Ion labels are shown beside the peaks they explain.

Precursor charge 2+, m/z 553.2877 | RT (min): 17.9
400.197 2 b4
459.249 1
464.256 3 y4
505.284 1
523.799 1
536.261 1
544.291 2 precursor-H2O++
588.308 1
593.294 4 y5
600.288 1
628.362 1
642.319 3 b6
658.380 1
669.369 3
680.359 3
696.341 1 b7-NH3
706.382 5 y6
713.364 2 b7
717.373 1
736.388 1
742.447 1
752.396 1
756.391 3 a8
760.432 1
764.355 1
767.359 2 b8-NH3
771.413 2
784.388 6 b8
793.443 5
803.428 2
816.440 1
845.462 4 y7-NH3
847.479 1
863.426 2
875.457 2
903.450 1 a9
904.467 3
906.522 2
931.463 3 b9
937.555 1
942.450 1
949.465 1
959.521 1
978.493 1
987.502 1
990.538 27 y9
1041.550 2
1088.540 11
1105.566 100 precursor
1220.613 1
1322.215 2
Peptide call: DGARIEAAFR
Estimated confidence: 99%
Modifications: none
Mass error: -6.1 ppm
Backbone bonds with an ion: 7 of 9
Neutral mass: 1104.561 Da
Order taken from the database: G2-R4

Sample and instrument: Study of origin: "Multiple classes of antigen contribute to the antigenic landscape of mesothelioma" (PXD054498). Species: Homo sapiens. No digest: the peptides were measured without adding a protease. Spectra from Bruker Daltonics timsTOF series.